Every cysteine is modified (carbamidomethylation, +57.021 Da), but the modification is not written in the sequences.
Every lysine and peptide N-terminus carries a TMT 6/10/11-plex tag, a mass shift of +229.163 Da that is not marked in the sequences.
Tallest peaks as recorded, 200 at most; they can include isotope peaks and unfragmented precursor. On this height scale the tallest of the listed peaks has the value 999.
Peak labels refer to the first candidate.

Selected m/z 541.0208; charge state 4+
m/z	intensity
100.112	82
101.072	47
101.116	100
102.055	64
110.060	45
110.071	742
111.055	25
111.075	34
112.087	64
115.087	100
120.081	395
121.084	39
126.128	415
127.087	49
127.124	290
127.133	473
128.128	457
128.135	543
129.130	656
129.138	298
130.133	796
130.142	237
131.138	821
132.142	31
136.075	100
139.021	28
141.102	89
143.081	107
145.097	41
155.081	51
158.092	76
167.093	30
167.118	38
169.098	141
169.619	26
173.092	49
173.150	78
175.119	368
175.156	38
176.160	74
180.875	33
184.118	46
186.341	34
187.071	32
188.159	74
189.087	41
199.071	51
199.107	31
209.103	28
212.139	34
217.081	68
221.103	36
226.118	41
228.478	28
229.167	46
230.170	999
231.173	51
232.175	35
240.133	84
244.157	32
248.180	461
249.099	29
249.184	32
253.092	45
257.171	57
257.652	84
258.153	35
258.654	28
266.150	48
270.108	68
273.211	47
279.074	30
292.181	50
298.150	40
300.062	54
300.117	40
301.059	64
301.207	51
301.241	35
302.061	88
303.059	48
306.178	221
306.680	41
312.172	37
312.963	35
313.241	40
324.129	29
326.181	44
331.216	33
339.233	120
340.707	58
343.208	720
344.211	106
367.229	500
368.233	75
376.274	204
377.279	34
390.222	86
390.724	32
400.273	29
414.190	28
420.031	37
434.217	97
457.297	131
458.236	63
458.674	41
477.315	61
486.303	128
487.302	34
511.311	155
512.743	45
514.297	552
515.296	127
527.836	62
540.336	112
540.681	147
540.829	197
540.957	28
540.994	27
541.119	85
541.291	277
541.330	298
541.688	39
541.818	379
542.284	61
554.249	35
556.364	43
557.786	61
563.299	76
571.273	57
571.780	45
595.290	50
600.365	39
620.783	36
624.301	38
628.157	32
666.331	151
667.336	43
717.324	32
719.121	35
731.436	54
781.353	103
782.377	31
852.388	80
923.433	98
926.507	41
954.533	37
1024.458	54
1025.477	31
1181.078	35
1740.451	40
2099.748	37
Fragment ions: y1+ 175.119, y3+ 343.208, y4+ 458.236, y5+ 595.290, y5++ 298.150, y6+ 666.331, y7+ 781.353, y8+ 852.388, y9+ 923.433, y10++ 512.743, y12++ 620.783, y12+++ 414.190, b1+ 367.229, b1++ 184.118, b2+ 514.297, b2++ 257.652, b3++ 306.178, b5++ 390.222, y1-NH3+ 158.092, y3-NH3+ 326.181, a1+ 339.233, a2+ 486.303, int. AA-CO 115.087, int. PA-CO 141.102, int. AA 143.081, int. AT-CO 145.097, int. AT-H2O 155.081, int. PA 169.098, int. AT 173.092, int. AD 187.071, int. TD-CO 189.087, int. TD-H2O 199.071, int. AH 209.103, int. TD 217.081, int. PAA 240.133, int. HD 253.092, int. PPA 266.150, int. DAH 324.129, immonium H 110.071, immonium R-NH3 112.087, immonium F 120.081, whole tag 230.170, reporter ion 126.128, reporter ion 127.124, reporter ion 127.133, reporter ion 128.128, reporter ion 128.135, reporter ion 129.130, reporter ion 129.138, reporter ion 130.133, reporter ion 130.142, reporter ion 131.138, immonium H isotope 111.075, immonium F isotope 121.084, reporter ion isotope 132.142, whole tag isotope 231.173, b2++ isotope 258.153, b3++ isotope 306.680, y3+ isotope 344.211, b1+ isotope 368.233, b5++ isotope 390.724, a2+ isotope 487.302, b2+ isotope 515.296, y6+ isotope 667.336
Best hit: HFPPAAATDTAADAHDPAR (confidence 0.99)
Molecular formula: C91[13C]4H142N27[15N]O30
Intensity explained: 68%
Backbone bonds with an ion: 14 of 18
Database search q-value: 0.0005
Observed mass: 2160.054 Da
Residues whose order the peaks leave open: P4-A5, T8-D9, P17-A18

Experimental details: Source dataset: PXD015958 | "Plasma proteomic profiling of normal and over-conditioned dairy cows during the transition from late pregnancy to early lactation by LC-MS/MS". The sample analysed here came from Bos taurus. The study asks how the plasma proteome of dairy cows changes during the transition from late pregnancy to early lactation, and whether it differs between over-conditioned (high body condition score) and normal cows. Plasma from 5 cows per group at days -49, +7 and +21 relative to calving was measured by TMT 10plex quantitative proteomics, with a pooled internal standard in each plex. Conditions of this sample: strain: Holstein; material: blood plasma. The digestion used trypsin. Instrument = Q Exactive Plus.